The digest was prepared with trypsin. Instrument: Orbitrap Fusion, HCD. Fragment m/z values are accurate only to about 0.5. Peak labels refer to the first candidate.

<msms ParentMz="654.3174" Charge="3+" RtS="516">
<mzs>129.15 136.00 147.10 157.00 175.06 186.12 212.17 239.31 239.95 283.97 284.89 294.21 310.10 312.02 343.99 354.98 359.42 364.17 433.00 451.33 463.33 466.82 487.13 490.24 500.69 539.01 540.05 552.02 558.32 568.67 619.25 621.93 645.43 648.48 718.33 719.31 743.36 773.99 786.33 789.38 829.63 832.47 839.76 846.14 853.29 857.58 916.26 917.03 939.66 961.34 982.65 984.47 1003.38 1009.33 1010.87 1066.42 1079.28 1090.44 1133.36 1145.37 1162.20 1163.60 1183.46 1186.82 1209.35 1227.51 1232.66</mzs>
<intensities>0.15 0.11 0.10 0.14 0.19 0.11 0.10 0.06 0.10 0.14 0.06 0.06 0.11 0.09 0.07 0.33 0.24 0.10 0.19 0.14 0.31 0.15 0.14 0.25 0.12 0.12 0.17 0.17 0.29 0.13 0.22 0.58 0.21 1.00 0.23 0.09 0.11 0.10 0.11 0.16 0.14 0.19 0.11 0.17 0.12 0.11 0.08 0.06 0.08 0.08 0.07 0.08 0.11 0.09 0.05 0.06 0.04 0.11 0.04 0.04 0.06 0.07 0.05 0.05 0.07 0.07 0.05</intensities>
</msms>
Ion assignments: 648.48 prec-H2O(3+), 621.93 b11(2+), 558.32 b9(2+), 490.24 y4, 718.33 y6, 619.25 y5, 175.06 y1, 789.38 y7, 157.00 y1-H2O, 500.69 b8(2+), 853.29 y15(2+), 310.10 b3-H2O or y5(2+), 743.36 b6, 364.17 y10(3+), 719.31 y6 13C, 961.34 y9
Proposed peptide: QQATWKEKDGAVEAEDR (confident)
PTMs: none; Calculated monoisotopic mass: 1959.9286 Da; Error: +0.9 ppm; Explained intensity: 40%; Backbone bonds with an ion: 10 of 16; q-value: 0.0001; Neutral mass: 1959.930 Da; Residues the ladder does not order: A3-K6, A14-D16